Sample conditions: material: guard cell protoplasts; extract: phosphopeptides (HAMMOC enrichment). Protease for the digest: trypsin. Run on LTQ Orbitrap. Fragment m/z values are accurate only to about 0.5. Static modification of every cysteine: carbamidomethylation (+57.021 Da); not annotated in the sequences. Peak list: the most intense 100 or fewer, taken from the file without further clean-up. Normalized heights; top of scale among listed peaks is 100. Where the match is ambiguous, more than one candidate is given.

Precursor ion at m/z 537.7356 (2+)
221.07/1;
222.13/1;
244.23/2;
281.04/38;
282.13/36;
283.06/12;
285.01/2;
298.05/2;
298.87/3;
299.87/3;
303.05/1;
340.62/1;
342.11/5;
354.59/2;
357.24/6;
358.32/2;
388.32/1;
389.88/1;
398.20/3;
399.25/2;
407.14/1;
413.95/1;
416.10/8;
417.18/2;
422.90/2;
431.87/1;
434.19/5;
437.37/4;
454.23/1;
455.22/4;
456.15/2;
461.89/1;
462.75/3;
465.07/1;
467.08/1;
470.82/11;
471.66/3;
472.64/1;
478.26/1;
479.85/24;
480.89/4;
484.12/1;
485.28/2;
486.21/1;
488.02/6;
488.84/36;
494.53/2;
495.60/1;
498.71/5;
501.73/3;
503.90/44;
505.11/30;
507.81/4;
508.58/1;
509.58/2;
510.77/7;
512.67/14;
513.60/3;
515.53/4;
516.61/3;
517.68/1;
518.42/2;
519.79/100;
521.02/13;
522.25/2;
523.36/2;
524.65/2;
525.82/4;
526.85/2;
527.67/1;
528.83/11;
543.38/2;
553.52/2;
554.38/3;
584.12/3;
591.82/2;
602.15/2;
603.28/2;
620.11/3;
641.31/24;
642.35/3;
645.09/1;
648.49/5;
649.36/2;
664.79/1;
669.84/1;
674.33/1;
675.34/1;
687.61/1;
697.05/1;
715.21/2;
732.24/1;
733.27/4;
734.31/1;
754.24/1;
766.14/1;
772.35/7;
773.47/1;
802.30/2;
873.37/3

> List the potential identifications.
GGSTMSVLS(ph)R
P(correct): 0.99

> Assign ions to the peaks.
- 342.11: y2 +S(ph)R
- 455.22: y3 +L
- 554.38: y4 +V
- 641.31: y5 +S
- 772.35: y6 +M
- 873.37: y7 +T
- 434.19: b5
- 733.27: b8 +SVL
- 244.23: y2-H3PO4
- 357.24: y3-H3PO4
- 543.38: y5-H3PO4
- 674.33: y6-H3PO4
- 416.10: b5-H2O
- 802.30: b9-H3PO4
- 488.84: parent-H3PO4^2
- 528.83: parent-H2O^2
- 358.32: y3-H3PO4+i
- 417.18: b5-H2O+i
- 456.15: y3+i
- 642.35: y5+i
- 734.31: b8+i
- 773.47: y6+i

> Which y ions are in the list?
y2, y3, y4, y5, y6 and y7.

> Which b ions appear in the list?
b5 and b8.

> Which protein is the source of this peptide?
Monosaccharide-sensing protein 2 (MSSP2, Q8LPQ8), residues 275 to 284; the same sequence is also encoded elsewhere (other genes: 2).